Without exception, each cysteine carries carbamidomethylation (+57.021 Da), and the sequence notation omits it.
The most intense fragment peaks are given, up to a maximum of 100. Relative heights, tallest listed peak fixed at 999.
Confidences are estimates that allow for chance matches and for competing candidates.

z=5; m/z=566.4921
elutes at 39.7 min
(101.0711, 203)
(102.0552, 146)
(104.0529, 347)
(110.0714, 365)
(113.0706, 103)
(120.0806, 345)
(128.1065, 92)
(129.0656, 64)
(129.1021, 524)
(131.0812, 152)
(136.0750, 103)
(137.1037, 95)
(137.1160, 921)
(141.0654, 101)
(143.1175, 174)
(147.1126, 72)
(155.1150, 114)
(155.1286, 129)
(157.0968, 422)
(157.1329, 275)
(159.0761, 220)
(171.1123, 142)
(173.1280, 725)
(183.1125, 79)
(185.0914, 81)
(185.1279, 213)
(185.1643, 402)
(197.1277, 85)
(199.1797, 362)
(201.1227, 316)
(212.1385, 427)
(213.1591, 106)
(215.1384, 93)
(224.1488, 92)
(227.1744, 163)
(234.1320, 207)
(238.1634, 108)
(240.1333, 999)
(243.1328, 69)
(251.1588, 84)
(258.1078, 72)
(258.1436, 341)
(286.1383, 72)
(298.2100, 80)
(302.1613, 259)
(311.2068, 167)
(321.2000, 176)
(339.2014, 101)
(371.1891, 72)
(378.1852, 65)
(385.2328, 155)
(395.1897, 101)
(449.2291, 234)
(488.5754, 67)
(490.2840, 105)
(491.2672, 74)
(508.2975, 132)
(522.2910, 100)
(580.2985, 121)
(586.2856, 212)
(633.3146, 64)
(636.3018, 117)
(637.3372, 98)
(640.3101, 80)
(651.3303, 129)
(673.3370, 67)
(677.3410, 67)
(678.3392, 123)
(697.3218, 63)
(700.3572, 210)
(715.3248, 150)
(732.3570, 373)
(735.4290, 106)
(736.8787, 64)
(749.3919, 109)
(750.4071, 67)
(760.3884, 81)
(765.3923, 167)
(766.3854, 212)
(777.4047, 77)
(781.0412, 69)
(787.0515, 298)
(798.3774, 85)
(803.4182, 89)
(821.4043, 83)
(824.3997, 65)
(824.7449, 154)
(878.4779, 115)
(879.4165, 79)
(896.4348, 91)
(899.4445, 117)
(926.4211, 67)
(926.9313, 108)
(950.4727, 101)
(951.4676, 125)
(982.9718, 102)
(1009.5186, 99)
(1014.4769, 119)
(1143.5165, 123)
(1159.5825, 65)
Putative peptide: VGTVIGSNK[Label:13C(6)15N(2)]LEQMPSK[Label:13C(6)15N(2)]EDAIEHFM[Oxidation]K[Label:13C(6)15N(2)]
ID confidence: 0.99
Other contenders: none close
Mods: a heavy SILAC label on K9, a heavy SILAC label on K16, oxidation on M24 and a heavy SILAC label on K25; Formula: C103[13C]18H198N26[15N]6O40S2; Calculated mass: 2827.4310 Da; Error: -2.4 ppm; Explained intensity: 49%; Bond coverage: 15 of 24; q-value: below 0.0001; Organism: Homo sapiens; Measured neutral mass: 2827.424 Da; Residues whose order the peaks leave open: V1-G2, G6-K9, E11-M13, P14-K16, A19-I20
Peak identities: 155.13 y1 +K[Label:13C(6)15N(2)], 302.16 y2 +M[Oxidation], 449.23 y3 +F, 586.29 y4 +H, 715.32 y5 +E, 899.44 y7 +AI, 1014.48 y8 +D, 1143.52 y9 +E, 732.36 y12²⁺ +PSK[Label:13C(6)15N(2)], 488.58 y12³⁺, 926.42 y15²⁺ +EQM, 982.97 y16²⁺ +L, 787.05 y20³⁺, 824.74 y21³⁺ +I, 157.10 b2 +VG, 258.14 b3 +T, 137.12 y1-H2O, 238.16 y2-CH4SO, 385.23 y3-CH4SO, 522.29 y4-CH4SO, 651.33 y5-CH4SO, 697.32 y5-H2O, 950.47 y8-CH4SO, 700.36 y12-CH4SO²⁺, 240.13 b3-H2O, 339.20 b4-H2O, 129.10 a2, 321.20 PSK[Label:13C(6)15N(2)] internal, 371.19 LEQ internal, 636.30 PSK[Label:13C(6)15N(2)]EDA internal, 101.07 Q immonium, 102.06 E immonium, 104.05 M immonium, 110.07 H immonium, 120.08 F immonium

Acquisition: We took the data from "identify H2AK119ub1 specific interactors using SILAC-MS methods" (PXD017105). Source species: Homo sapiens. Experimental condition: strain: HEK293T; material: nuclear extract pull-down; extract: mononucleosome pull-down, in-gel digest; bait: H2AK119ub1 mononucleosome and unmodified H2A mononucleosome mixed. The proteins underwent trypsin digestion. Note that the data were acquired on Q Exactive with HCD fragmentation.